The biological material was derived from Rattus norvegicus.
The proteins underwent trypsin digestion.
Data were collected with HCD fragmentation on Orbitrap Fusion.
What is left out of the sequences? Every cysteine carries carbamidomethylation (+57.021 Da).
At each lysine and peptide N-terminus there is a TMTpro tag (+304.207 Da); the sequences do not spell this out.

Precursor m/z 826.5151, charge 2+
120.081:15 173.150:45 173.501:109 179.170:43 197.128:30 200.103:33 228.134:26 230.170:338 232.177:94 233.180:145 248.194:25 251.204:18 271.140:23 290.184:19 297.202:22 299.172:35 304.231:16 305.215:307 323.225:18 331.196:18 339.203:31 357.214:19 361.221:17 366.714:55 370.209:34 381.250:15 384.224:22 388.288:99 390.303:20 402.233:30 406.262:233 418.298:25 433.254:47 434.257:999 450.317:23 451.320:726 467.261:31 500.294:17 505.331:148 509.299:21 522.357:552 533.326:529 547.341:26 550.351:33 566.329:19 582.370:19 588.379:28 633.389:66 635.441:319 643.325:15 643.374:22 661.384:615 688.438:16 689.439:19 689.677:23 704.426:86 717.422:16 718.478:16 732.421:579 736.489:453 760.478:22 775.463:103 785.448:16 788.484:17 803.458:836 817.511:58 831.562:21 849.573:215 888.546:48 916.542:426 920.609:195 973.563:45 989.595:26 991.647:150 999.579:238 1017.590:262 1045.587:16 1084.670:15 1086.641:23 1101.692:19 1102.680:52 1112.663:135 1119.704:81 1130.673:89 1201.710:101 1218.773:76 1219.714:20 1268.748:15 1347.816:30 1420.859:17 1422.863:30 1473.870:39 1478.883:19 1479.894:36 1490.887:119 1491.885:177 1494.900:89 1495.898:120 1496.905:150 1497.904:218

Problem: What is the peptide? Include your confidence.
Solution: EVQAALTLAK
Confidence: 99%

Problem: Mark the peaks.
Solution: 200.10: internal QA, 228.13: internal VQ, 271.14: internal QAA, 299.17: internal VQA, 305.22: intact tag, 357.21: internal AALT, 370.21: internal VQAA, 384.22: internal QAAL, 406.26: a1, 434.26: b1, 451.32: y1, 505.33: a2, 522.36: y2, 533.33: b2, 633.39: a3, 635.44: y3, 643.37: b3-H2O, 661.38: b3, 704.43: a4, 718.48: y4-H2O, 732.42: b4, 736.49: y4, 775.46: a5, 785.45: b5-H2O, 803.46: b5, 817.51: p-H2O²⁺, 831.56: y5-H2O, 849.57: y5, 888.55: a6, 916.54: b6, 920.61: y6, 989.60: a7, 991.65: y7, 999.58: b7-H2O, 1017.59: b7, 1101.69: y8-H2O, 1102.68: y8-NH3, 1112.66: b8-H2O, 1119.70: y8, 1130.67: b8, 1201.71: b9, 1218.77: y9

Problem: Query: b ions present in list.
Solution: b1, b2, b3, b4, b5, b6, b7, b8 and b9.

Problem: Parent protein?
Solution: 3-hydroxyacyl-CoA dehydrogenase type-2 (Hsd17b10, O70351), residues 70 to 79.